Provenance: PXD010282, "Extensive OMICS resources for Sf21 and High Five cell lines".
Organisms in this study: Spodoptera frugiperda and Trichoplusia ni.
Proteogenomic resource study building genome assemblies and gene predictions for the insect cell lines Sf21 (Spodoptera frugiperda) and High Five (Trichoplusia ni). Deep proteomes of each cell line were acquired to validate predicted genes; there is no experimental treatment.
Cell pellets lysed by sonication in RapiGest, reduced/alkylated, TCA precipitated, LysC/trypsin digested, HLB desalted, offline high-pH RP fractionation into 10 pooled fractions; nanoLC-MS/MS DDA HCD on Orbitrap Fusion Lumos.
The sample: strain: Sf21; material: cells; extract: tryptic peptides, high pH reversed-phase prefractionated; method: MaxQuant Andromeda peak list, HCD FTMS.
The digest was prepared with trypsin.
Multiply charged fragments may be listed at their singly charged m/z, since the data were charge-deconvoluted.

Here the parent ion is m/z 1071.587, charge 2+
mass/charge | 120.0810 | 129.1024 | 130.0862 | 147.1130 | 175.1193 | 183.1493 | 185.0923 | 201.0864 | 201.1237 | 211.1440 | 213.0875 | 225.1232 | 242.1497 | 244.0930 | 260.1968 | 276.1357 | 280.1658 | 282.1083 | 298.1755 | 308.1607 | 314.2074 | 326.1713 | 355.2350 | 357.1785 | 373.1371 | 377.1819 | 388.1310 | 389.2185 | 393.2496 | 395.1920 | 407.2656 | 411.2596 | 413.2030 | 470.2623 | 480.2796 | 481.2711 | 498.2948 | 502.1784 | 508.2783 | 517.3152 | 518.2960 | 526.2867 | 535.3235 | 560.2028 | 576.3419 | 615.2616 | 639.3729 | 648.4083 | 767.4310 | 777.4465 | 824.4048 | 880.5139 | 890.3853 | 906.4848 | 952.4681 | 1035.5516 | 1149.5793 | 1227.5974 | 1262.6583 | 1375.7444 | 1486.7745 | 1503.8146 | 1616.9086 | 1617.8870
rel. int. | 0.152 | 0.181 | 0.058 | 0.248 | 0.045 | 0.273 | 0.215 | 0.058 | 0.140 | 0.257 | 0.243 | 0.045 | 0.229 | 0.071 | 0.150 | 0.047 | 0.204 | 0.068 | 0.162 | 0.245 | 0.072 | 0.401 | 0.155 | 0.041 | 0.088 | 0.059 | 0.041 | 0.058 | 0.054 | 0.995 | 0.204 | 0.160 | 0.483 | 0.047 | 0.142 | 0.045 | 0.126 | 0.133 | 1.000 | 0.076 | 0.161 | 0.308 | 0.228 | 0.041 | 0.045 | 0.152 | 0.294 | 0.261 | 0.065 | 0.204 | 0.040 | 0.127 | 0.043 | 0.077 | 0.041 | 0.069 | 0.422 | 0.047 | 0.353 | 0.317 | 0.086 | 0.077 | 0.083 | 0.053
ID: DPLSLIQLINEEELQFLK
Confidence in the match: near certain, 99%
Other possibilities: none found
Chemical formula: C98H160N22O31
Monoisotopic mass: 2141.1620 Da
Share of listed intensity explained: 87%
Measured neutral mass: 2141.159 Da
Residues whose order the peaks leave open: D1-P2, N10-E12
Annotation: 147.1130 (y1), 260.1968 (y2), 407.2656 (y3), 535.3235 (y4), 648.4083 (y5), 777.4465 (y6), 1149.5793 (y9), 1262.6583 (y10), 1375.7444 (y11), 1503.8146 (y12), 213.0875 (b2), 326.1713 (b3), 413.2030 (b4), 526.2867 (b5), 639.3729 (b6), 767.4310 (b7), 880.5139 (b8), 129.1024 (y1-H2O), 130.0862 (y1-NH3), 517.3152 (y4-H2O), 518.2960 (y4-NH3), 1486.7745 (y12-NH3), 308.1607 (b3-H2O), 395.1920 (b4-H2O), 508.2783 (b5-H2O), 185.0923 (a2), 298.1755 (a3), 498.2948 (a5), 183.1493 (PL-CO internal), 201.1237 (LS internal), 211.1440 (PL internal), 242.1497 (IQ internal), 244.0930 (NE internal), 276.1357 (QF internal), 314.2074 (LSL internal), 355.2350 (LIQ internal), 357.1785 (INE internal), 373.1371 (NEE internal), 388.1310 (EEE internal), 389.2185 (LQF internal), 411.2596 (PLSL internal), 470.2623 (LINE internal), 502.1784 (NEEE internal), 120.0810 (imm. F)